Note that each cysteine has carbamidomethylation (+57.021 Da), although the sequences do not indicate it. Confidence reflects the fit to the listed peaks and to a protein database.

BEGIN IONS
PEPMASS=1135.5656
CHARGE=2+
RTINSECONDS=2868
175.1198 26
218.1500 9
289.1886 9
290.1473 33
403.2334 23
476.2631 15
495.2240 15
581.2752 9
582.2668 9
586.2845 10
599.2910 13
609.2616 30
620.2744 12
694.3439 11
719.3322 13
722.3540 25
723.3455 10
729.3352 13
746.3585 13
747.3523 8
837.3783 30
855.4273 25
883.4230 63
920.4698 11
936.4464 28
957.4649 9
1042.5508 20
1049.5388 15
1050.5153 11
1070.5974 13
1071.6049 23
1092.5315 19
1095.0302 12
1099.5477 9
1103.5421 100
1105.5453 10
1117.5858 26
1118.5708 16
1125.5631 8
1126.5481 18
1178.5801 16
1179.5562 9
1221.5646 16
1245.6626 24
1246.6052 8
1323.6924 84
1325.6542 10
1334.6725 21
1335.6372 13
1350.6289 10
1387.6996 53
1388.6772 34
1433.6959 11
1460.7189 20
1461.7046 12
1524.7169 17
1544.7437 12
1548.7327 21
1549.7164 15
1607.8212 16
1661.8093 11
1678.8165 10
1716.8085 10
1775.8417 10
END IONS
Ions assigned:
175.1198 y1 +R
290.1473 y2 +D
620.2744 y6
719.3322 y7 +V
1042.5508 y10 +PLI
1387.6996 y13 +PTM(+15.99)
694.3439 y13++
599.2910 b6
746.3585 b7 +F
883.4230 b8 +H
586.2845 y11-H2O++
1323.6924 y13-CH4SO
1607.8212 y15-CH4SO
581.2752 b6-H2O
582.2668 b6-NH3
729.3352 b7-NH3
855.4273 a8
1126.5481 precursor-H2O++
Putative peptide: GVNWAAFHPTM(+15.99)PLIVSGADDR
Estimated confidence: 0.90
Other contenders: none
PTMs: oxidation on M11 | Formula: C101H152N28O30S | Calculated mass: 2269.0950 Da | Cleavages seen: 8 of 20 | Taxon: Homo sapiens | Order not fixed by the main ion series: G1-A6, P9-M11, P12-I14, S16-D19

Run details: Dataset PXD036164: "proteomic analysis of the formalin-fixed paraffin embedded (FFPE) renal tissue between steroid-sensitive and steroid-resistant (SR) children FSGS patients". Biological source: Homo sapiens. Experimental condition: material: kidney biopsy, formalin-fixed paraffin-embedded; clinical group: focal segmental glomerulosclerosis (children). Digestion enzyme: trypsin. Fragment spectra were generated by HCD and measured on Q Exactive HF.